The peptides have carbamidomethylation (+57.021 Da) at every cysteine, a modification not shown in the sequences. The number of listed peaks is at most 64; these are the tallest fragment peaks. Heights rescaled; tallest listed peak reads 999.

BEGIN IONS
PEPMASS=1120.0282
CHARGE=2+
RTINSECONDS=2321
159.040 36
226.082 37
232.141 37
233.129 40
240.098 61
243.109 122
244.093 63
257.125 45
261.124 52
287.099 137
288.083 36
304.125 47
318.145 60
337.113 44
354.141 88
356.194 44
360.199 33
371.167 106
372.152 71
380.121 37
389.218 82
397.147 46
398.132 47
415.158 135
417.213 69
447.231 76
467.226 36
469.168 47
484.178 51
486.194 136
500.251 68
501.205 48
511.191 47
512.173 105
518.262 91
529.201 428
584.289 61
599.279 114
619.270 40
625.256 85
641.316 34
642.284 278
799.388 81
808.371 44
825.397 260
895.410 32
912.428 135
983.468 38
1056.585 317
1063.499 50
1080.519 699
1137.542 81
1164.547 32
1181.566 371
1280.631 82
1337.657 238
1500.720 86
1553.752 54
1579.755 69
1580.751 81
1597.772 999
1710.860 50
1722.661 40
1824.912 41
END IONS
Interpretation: (+43.01)-DQQNLPYGVTPASPSGHSQGR [confident, 99%]
Modifications: carbamylation on the N-terminus
Calculated mass: 2238.0414 Da
Precursor error: +0.2 ppm
Matched intensity: 78%
Organism: Homo sapiens
Neutral mass: 2238.042 Da
Order not shown by the fragments: P14-S15, G20-R21
What each peak is: {"159.04": "b1", "232.14": "y2", "233.13": "internal PY-28", "243.11": "internal QN", "257.13": "internal QQ", "261.12": "internal PY", "287.10": "b2", "318.15": "internal PYG", "356.19": "internal QNL", "360.20": "y3", "371.17": "internal QQN", "397.15": "b3-18", "398.13": "b3-17", "415.16": "b3", "417.21": "internal PYGV", "447.23": "y4", "501.21": "a4", "511.19": "b4-18", "512.17": "b4-17", "518.26": "internal PYGVT", "529.20": "b4", "584.29": "y5", "625.26": "b5-17", "641.32": "y6", "642.28": "b5", "799.39": "y16^2", "808.37": "y8-17", "825.40": "y8", "895.41": "y9-17", "912.43": "y9", "983.47": "y10", "1063.50": "y11-17", "1080.52": "y11", "1164.55": "y12-17", "1181.57": "y12", "1280.63": "y13", "1337.66": "y14", "1500.72": "y15", "1579.76": "y16-18", "1580.75": "y16-18 13C", "1597.77": "y16", "1710.86": "y17", "1824.91": "y18"}

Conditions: The sample is from Homo sapiens. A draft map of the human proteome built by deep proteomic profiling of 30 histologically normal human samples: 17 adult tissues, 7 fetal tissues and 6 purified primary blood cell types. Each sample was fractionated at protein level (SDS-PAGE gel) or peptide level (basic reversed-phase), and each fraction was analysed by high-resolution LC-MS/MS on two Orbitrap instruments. Recorded for this sample: clinical group: histologically normal; time: adult; material: CD4+ T cells; extract: basic reversed-phase peptide fractionation; method: basic reversed-phase fractionation, LTQ Orbitrap Elite; fraction: 14. The peptides come from proteins digested with trypsin. The peptide ions were fragmented by HCD.